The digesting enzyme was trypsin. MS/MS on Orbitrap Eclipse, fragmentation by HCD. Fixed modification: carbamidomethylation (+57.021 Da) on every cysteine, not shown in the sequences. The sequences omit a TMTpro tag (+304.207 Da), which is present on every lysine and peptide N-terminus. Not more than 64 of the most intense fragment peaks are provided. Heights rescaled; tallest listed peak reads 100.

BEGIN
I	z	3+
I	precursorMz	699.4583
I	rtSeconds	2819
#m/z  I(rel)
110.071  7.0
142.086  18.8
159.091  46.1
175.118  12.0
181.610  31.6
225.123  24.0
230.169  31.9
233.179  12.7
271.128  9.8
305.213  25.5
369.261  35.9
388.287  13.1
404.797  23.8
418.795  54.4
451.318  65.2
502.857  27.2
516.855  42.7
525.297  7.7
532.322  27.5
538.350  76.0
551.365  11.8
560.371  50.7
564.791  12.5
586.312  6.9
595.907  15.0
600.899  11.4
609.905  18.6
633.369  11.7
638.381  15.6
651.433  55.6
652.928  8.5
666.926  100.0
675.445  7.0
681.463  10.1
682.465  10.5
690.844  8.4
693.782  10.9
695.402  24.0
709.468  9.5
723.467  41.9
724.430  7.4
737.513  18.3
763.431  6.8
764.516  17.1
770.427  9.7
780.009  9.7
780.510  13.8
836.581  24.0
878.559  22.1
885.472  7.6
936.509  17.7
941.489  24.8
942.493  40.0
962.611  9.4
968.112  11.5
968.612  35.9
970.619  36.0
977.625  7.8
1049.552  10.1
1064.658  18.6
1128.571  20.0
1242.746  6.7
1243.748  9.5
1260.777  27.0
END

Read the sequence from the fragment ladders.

Neutral precursor mass: 2095.353 Da, from m/z 699.4583 at charge 3+.

Reading the y ions from the C-terminus, with water plus a proton (19.018) as the start:
y1 451.318: +432.300 = K(+304.21)
y2 538.350: +87.032 = S
y3 651.433: +113.083 = L/I
y4 764.516: +113.083 = L/I
y5 878.559: +114.043 = N
y6 977.625: +99.066 = V
y7 1064.658: +87.033 = S
y9 1260.777: +196.119 = possibly P + V (order not shown)
Mass difference, last y ion to MH+: 835.58 = possibly K(+304.21) + V, after taking off the terminal +304.21 (order not shown)

b fragments, read from the N-terminus, starting with one proton (1.007):
b1 737.513: +736.506 = K(+304.21) with the terminal +304.21
b2 836.581: +99.068 = V

What the steps support is KV{196.119}SVNLLSK; they leave the rest open. Mass does not tell L from I, so L stands for either.

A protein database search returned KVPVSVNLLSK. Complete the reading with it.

Gap 196.119 -> PV (196.121)
The peptide's calculated mass is 2095.355 Da.

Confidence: 99%
What each peak is:
305.21 → intact tag
369.26 → b1++
418.80 → b2++
451.32 → y1
516.86 → b4++
538.35 → y2
551.37 → b5-H2O++
560.37 → b5++
600.90 → b6-H2O++
609.91 → b6++
651.43 → y3
666.93 → b7++
693.78 → p-NH3+++
723.47 → b8++
737.51 → b1
764.52 → y4
780.01 → b9++
780.51 → b9++ isotope
836.58 → b2
878.56 → y5
977.63 → y6
1064.66 → y7
1243.75 → y9-NH3
1260.78 → y9
Likely interfering peptide: GYLGPEQLPDCLK (3+, m/z 700.05): b2 525.30, b3 638.38, b4 695.40, y3 724.43, y5 936.51, b7 1049.55